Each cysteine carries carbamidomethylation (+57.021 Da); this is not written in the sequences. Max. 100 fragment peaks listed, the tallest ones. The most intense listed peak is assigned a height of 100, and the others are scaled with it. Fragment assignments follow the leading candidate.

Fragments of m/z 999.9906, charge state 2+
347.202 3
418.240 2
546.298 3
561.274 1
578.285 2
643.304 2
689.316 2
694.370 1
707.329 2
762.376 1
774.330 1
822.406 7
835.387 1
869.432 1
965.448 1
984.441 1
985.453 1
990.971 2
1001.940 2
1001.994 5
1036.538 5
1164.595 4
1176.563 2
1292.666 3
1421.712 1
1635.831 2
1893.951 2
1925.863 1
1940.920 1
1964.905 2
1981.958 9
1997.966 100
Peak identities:
347.20  y3+
418.24  y4+
546.30  y5+
822.41  y7+
1036.54  y8+
1164.60  y9+
1292.67  y10+
1421.71  y11+
1635.83  y13+
578.29  b5+
707.33  b6+
835.39  b7+
1893.95  y15-H2O+
689.32  b6-H2O+
990.97  precursor-H2O++
ID: SFELTEQQK(+86.04)EFQATAR
Conf.: 90%
Molecular formula: C87H135N23O31 | Mass error: -1.4 ppm | Intensity explained: 23% | Taxon: Mus musculus | Cleavage: one end was not made by the enzyme

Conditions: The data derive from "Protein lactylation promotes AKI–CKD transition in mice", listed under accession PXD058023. Sample organism: Mus musculus. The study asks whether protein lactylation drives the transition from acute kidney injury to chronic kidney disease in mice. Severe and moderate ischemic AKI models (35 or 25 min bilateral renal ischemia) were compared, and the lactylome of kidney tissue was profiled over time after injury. Sample details: material: kidney. Digestion was done with trypsin. The spectra were recorded on timsTOF Pro. Fragment peaks have been charge-reduced to 1+ wherever their charge could be determined.